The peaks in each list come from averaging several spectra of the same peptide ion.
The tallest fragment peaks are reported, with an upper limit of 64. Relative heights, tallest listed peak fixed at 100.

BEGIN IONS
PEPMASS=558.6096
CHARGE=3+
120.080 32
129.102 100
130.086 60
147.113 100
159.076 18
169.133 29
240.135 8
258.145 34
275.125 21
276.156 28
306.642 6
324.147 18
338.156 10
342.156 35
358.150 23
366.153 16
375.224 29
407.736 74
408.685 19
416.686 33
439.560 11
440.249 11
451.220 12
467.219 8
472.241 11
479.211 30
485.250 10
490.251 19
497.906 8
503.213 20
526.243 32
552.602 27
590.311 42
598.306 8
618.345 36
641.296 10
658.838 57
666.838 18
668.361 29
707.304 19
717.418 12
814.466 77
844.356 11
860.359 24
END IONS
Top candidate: FGHHGGNH[Oxidation]PVKDVEK
Confidence: probable
Next best: FGHH[Oxidation]GGNHPVKDVEK [outside chance]
Chemical formula: C73H108N24O22 | Source protein: Carbamoyl phosphate synthase small chain (carA, P0A6F1) | Location: 288-302 | Residues the ladder does not order: F1-H3, G5-N7
Fragment assignments, assuming the first: imm. F (120.080); y1-H2O (129.102); y1-NH3 (130.086); y1 (147.113); y2-H2O (258.145); int HH (275.125); y2 (276.156); b3-H2O (324.147); b3 (342.156); int HGGN (366.153); y3 (375.224); y7 2+ (407.736); int PVKD (440.249); a4 (451.220); y4-H2O (472.241); b4 (479.211); y4 (490.251); precursor-H2O 3+ (552.602); y11 2+ (598.306); y5 (618.345); b12-H2O 2+ (641.296); y12 2+ (666.838); int PVKDVE (668.361); b7 (707.304); y6 (717.418); y7 (814.466); b8 (860.359)

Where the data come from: The sample analysed here came from Escherichia coli. Fragmented using HCD.